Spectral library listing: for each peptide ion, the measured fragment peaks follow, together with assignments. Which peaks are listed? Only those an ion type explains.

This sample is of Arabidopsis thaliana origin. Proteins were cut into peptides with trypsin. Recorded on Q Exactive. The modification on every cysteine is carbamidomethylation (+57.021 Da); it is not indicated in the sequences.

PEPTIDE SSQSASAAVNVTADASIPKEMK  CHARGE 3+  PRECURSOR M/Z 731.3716
632.347 72 <y_5+>
702.370 6 <y_13++>
745.432 6 <y_6+>
751.907 13 <y_14++>
787.419 15 <y_15++>
822.934 12 <y_16++>
832.465 11 <y_7+>
866.456 8 <y_17++>
1018.523 21 <y_9+>
1089.564 35 <y_10+>
1190.614 100 <y_11+>
1289.701 20 <y_12+>
1403.716 54 <y_13+>
How sure: 0.99